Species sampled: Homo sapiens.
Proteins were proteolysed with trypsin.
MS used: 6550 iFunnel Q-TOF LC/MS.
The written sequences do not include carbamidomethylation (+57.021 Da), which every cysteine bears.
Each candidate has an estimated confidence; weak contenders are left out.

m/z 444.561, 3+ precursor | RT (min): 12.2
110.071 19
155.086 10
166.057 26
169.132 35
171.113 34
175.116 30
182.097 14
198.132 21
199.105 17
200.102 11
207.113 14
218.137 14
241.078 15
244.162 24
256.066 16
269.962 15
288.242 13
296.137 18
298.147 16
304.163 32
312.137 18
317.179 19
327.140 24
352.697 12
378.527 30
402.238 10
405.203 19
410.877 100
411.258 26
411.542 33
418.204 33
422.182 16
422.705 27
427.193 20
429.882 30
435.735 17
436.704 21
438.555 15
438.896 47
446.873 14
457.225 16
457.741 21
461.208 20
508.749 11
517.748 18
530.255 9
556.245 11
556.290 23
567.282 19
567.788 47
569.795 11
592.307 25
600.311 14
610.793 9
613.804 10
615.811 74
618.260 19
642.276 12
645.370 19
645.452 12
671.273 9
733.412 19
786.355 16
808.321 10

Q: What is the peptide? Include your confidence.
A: TPVLLHDHDER (very strong, 99%)

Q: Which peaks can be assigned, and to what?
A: {"110.071": "immonium H", "171.113": "a2", "175.116": "y1", "199.105": "b2", "304.163": "y2", "327.140": "y5-H2O 2+", "378.527": "y9 3+", "410.877": "y10 3+", "411.258": "b4", "438.555": "prec-H2O 3+", "461.208": "y7 2+", "508.749": "y8-H2O 2+", "517.748": "y8 2+", "556.245": "y4", "567.282": "y9 2+", "615.811": "y10 2+", "671.273": "y5", "808.321": "y6"}